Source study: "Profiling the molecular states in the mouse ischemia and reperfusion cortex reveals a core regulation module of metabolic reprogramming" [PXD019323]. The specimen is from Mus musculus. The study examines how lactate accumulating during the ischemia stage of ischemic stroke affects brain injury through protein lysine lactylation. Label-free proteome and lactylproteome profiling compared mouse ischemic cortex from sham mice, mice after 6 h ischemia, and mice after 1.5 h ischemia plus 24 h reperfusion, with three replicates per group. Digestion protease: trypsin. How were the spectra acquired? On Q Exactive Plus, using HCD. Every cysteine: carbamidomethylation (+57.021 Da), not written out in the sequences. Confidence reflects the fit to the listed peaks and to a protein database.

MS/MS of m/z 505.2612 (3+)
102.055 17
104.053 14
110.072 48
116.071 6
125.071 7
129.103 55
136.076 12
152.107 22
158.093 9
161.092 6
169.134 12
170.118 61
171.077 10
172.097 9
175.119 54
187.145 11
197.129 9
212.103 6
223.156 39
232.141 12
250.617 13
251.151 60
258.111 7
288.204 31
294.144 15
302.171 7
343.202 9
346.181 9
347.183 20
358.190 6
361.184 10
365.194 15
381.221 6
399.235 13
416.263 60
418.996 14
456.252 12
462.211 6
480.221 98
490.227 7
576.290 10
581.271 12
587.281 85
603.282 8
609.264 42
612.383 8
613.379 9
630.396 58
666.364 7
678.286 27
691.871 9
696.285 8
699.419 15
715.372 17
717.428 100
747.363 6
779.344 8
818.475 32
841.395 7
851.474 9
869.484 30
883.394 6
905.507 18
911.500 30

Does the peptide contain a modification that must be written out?
Yes, namely hydroxyisobutyrylation on K2.

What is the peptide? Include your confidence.
MK(hib)QEPVKPEEGR (90%)

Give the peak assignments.
  102.055 imm. E
  104.053 imm. M
  158.093 y1-NH3
  175.119 y1
  232.141 y2
  294.144 y5++
  346.181 b2
  358.190 y6++
  361.184 y3
  456.252 y8++
  490.227 y4
  576.290 y10-NH3++
  587.281 y5
  603.282 b4
  691.871 y11++
  715.372 y6
  911.500 y8

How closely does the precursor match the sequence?
Theoretical m/z = 505.2608, thus error = +0.8 ppm.

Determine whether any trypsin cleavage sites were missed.
The peptide contains none.

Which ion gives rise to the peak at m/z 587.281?
m/z 587.281 is due to y5, that is, the last 5 residues (PEEGR), charge 1+.